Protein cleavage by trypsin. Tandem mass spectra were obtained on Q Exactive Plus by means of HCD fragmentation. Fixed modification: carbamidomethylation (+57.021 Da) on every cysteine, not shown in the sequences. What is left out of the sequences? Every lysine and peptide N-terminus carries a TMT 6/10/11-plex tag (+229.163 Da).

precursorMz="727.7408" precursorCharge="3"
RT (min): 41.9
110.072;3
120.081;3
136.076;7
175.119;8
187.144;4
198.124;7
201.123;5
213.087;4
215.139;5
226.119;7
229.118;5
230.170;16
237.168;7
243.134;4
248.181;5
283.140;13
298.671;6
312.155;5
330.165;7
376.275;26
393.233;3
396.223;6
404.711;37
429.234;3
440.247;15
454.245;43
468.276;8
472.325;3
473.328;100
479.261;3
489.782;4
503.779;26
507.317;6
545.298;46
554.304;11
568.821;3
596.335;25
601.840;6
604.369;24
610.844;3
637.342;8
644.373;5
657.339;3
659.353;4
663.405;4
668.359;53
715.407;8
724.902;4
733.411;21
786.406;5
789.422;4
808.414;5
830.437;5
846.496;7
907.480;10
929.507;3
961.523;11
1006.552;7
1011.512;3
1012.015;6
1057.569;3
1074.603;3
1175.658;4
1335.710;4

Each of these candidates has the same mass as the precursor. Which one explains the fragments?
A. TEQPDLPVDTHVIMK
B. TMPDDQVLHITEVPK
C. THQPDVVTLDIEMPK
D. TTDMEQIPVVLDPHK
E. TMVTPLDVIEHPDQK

THQPDVVTLDIEMPK, listed as C. Looking at matched b and y ions, we get 2 for A, 3 for B, 24 for C, 1 for D and 2 for E.

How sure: 99%
Fragment assignments:
y1: 376.275
y2: 473.328
y2 2+: 237.168
y3: 604.369
y4: 733.411
y5: 846.496
y6: 961.523
y7: 1074.603
y8: 1175.658
b2: 468.276
b3: 596.335
b3 2+: 298.671
b5: 808.414
b5 2+: 404.711
b6: 907.480
b6 2+: 454.245
b7: 1006.552
b7 2+: 503.779
b8 2+: 554.304
b9 2+: 610.844
b10: 1335.710
b10 2+: 668.359
b11 2+: 724.902
b12 2+: 789.422
y4-H2O: 715.407
b8-H2O 2+: 545.298
b9-H2O 2+: 601.840
b10-H2O 2+: 659.353
int. TL-CO: 187.144
int. QP-CO: 198.124
int. VT: 201.123
int. PD: 213.087
int. TL: 215.139
int. QP: 226.119
int. LD: 229.118
int. IE: 243.134
int. PDV: 312.155
int. TLD: 330.165
int. VTLD: 429.234
H immonium: 110.072
tag ion: 230.170